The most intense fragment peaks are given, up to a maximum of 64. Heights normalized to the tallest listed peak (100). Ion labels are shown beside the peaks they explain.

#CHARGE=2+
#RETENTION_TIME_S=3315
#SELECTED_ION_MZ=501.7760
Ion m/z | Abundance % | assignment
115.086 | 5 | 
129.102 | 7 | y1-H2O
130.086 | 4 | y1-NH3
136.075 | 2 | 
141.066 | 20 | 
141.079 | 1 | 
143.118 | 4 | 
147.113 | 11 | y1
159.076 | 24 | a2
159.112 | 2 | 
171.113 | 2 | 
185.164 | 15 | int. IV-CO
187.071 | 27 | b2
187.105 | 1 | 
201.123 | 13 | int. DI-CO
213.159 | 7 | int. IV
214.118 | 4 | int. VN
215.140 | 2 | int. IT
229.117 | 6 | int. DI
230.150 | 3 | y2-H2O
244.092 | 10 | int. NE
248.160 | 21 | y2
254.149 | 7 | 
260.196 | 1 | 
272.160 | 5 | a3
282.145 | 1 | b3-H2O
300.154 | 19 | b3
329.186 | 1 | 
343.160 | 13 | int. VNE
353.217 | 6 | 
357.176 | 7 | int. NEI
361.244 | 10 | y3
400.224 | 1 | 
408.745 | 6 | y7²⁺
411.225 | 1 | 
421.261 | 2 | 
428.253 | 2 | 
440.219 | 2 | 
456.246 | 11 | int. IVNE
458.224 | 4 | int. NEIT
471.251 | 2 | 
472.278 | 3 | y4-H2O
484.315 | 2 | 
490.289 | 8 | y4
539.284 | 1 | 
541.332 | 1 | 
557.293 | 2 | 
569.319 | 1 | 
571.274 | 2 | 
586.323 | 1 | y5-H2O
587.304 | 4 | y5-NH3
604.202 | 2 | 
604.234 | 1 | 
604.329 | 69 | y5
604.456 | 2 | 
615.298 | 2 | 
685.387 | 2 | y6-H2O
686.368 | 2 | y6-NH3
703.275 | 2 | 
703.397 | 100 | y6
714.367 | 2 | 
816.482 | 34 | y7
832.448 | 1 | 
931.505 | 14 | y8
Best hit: ADIVNEITK
Match confidence: confident
Modifications: none
Calculated monoisotopic mass: 1001.5393 Da
Precursor mass error: -1.9 ppm
Observed mass: 1001.537 Da
Residues the ladder does not order: none

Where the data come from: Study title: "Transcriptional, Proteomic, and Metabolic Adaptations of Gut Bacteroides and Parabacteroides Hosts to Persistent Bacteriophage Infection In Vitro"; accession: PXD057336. The digestion used trypsin. MS/MS on Orbitrap Exploris 480, fragmentation by HCD.